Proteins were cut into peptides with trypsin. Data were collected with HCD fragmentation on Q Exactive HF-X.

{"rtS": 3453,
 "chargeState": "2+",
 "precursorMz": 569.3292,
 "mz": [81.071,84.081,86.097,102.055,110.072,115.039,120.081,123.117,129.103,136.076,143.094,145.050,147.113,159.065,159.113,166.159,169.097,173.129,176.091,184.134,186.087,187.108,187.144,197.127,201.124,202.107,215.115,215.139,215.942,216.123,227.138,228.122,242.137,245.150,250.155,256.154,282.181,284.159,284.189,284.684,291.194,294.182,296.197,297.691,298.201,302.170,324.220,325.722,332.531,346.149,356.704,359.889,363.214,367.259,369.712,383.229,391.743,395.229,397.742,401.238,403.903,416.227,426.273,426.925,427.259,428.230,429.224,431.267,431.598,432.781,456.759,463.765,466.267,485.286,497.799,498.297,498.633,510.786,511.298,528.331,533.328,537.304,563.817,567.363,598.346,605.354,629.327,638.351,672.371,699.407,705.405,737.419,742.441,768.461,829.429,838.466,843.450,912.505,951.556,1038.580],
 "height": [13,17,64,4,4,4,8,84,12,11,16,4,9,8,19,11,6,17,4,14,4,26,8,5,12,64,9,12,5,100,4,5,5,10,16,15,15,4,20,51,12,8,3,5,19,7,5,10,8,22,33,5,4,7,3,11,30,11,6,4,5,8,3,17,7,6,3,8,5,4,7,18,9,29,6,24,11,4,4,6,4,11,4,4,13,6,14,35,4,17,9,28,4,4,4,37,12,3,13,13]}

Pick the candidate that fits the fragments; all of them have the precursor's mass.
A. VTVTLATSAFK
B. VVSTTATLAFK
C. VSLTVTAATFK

C fits best.

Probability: 99%
Fragment assignments:
- imm. K-NH3, 84.081
- imm. L/I, 86.097
- imm. F, 120.081
- y1-H2O, 129.103
- y1, 147.113
- a2, 159.113
- b2-H2O, 169.097
- b2, 187.108
- b3-H2O, 282.181
- internal-SLT-H2O, 284.159
- y2, 294.182
- internal-SLT, 302.170
- b4-H2O, 383.229
- y3, 395.229
- b4, 401.238
- y4, 466.267
- y10-H2O 2+, 510.786
- y5, 537.304
- y6, 638.351
- y7, 737.419
- y8, 838.466
- y9, 951.556
- y10, 1038.580